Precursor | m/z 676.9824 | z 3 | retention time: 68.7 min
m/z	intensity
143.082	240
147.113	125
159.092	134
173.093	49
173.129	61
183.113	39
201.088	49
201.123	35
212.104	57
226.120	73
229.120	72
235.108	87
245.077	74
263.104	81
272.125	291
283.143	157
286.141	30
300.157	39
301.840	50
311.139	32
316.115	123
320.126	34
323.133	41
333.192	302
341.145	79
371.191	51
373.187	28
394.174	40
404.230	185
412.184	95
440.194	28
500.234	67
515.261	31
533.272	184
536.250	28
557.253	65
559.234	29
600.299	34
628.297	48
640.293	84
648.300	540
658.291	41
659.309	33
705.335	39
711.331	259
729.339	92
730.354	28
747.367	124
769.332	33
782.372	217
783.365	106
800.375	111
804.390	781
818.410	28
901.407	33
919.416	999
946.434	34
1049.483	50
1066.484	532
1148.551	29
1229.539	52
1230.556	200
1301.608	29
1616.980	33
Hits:
* AAEVEGATAYFDGVDEAWK: probable, 90%
Molecular formula: C91H129N21O32
Monoisotopic mass: 2027.9113 Da
Precursor mass error: +7.0 ppm
Explained intensity: 82%
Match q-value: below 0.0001
Species: Sordaria macrospora
Labelled peaks: {"919.416": "y8+", "804.390": "y7+", "648.300": "y5+", "1066.484": "y9+", "333.192": "y2+", "272.125": "b3+", "711.331": "b8-H2O+", "143.082": "b2+", "782.372": "b9-H2O+", "404.230": "y3+", "533.272": "y4+", "283.143": "YF-CO internal", "159.092": "immonium W", "147.113": "y1+", "747.367": "y6+", "316.115": "DEA internal", "800.375": "b9+", "729.339": "b8+", "235.108": "AY internal", "263.104": "FD internal", "245.077": "DE internal", "229.120": "EV internal", "500.234": "b5+", "557.253": "b6+", "1229.539": "y10+", "371.191": "b4+", "173.093": "AT internal", "201.088": "AE internal", "628.297": "b7+", "300.157": "AEV internal", "201.123": "EV-CO internal", "320.126": "FDG internal", "600.299": "a7+", "901.407": "y8-H2O+", "311.139": "YF internal", "515.261": "y4-H2O+", "286.141": "VEG internal"}

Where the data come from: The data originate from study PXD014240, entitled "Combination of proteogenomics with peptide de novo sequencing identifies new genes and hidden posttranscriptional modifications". Sample species: Sordaria macrospora. Sample conditions: strain: R19027 (wild type); genotype: wild type; genome: PRJNA391581; material: mycelium; time: 7 days; medium: BMM liquid medium; method: trypsin digestion, pH 8. enzyme=trypsin.